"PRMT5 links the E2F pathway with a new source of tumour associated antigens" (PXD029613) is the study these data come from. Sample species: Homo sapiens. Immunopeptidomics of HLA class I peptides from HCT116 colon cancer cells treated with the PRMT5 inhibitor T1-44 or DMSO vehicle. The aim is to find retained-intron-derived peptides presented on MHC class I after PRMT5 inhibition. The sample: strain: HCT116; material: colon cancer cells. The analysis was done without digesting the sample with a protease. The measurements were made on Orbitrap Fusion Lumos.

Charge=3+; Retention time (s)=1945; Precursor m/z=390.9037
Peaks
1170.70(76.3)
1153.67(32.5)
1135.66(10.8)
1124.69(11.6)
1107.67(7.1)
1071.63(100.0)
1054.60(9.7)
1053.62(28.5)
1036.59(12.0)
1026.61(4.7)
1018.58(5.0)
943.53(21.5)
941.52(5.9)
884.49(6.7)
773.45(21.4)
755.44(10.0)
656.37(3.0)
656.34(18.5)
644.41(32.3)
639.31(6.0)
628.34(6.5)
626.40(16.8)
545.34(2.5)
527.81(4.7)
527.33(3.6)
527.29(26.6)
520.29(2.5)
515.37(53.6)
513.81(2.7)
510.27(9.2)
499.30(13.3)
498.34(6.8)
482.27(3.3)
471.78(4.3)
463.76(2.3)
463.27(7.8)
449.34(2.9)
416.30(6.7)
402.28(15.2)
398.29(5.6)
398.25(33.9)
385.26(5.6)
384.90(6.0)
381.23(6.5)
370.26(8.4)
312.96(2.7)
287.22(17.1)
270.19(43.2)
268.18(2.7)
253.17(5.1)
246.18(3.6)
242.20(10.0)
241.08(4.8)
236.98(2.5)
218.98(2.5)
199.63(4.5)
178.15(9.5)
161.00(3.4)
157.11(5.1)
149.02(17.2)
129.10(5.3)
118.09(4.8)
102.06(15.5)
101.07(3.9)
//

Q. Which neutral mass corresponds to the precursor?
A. First m/z − 1.00728, then × 3: 1169.689 Da.

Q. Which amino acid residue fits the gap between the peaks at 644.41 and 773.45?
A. Peak-to-peak difference 129.04; matches glutamate (E), residue mass 129.04.

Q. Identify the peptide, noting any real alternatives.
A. RLQEELRKV - near certain

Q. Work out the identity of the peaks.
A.
y1: 118.09
y2: 246.18
y3: 402.28
y4: 515.37
y5: 644.41
y6: 773.45
b2: 270.19
b3: 398.25
b3^2+: 199.63
b4: 527.29
b5: 656.34
b7^2+: 463.27
b8: 1053.62
y3-17: 385.26
y4-17: 498.34
y5-18: 626.40
y6-18: 755.44
y7-17: 884.49
b2-17: 253.17
b3-17: 381.23
b4-17: 510.27
b5-17: 639.31
b8-17: 1036.59
a2: 242.20
a3: 370.26
a4: 499.30
a5: 628.34
precursor-18^3+: 384.90
precursor: 1170.70
LRK internal: 398.29
ELRK internal: 527.33
imm(Q): 101.07
imm(E): 102.06

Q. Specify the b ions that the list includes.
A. b2, b3, b4, b5, b7 and b8.

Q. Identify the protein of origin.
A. Keratin, type II cytoskeletal 80 (KRT80, Q6KB66), residues 138 to 146.

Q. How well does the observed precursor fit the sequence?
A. The deviation from the calculated m/z of 390.9033 is +1.0 ppm.

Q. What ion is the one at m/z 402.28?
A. m/z 402.28 = y3; the last 3 residues (RKV), charge 1+.